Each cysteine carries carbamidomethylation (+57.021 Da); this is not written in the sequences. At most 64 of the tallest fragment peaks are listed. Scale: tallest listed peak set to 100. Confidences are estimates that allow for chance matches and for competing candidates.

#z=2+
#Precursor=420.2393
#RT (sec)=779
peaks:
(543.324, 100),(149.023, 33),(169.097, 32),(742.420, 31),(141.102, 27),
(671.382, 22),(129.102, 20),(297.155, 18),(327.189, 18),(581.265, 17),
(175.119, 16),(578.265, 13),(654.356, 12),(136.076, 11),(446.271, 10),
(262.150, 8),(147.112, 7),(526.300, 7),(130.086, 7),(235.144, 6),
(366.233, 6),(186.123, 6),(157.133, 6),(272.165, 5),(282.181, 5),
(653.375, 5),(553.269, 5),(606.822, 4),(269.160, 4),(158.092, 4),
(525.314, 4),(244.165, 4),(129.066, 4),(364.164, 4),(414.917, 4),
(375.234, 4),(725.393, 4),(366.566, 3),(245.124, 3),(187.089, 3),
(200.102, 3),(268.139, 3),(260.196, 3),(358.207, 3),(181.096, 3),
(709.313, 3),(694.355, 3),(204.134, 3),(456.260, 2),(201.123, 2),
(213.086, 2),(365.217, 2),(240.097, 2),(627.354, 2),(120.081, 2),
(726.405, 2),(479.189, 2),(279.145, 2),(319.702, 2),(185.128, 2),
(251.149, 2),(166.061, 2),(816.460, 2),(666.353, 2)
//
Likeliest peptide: PAQPALSR - almost certain, 99%
PTMs: none; Calculated monoisotopic mass: 838.4661 Da; Precursor error: -2.4 ppm; Explained intensity: 64%; Bond coverage: 7 of 7; Source protein: RNA cytidine acetyltransferase (NAT10, Q9H0A0); Location: 803-810; Organism: Homo sapiens
Peak assignments: a(2)+ (141.102); internal AL-CO (157.133); y(1)-NH3+ (158.092); b(2)+ (169.097); y(1)+ (175.119); internal AL (185.128); internal AQ (200.102); internal LS (201.123); y(2)-NH3+ (245.124); y(2)+ (262.150); a(3)+ (269.160); y(5)++ (272.165); b(3)-H2O+ (279.145); internal PAL (282.181); b(3)+ (297.155); y(6)-H2O++ (327.189); y(3)-NH3+ (358.207); y(3)+ (375.234); y(4)+ (446.271); y(5)-H2O+ (525.314); y(5)-NH3+ (526.300); y(5)+ (543.324); y(6)-H2O+ (653.375); y(6)-NH3+ (654.356); y(6)+ (671.382); y(7)-NH3+ (725.393); y(7)+ (742.420)

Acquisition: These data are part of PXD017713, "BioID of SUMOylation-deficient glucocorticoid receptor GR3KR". The sample derives from Homo sapiens. Conditions of this sample: strain: Flp-In 293 T-REx; material: cells; genotype: BirA*-GR3KR SUMOylation-deficient glucocorticoid receptor (K277,293,703R), tetracycline-inducible; treatment: dexamethasone; time: 6 h; extract: Strep-Tactin biotin pull-down. Enzyme used for proteolysis: trypsin. For these measurements the instrument was LTQ Orbitrap Elite and fragmentation was done by HCD.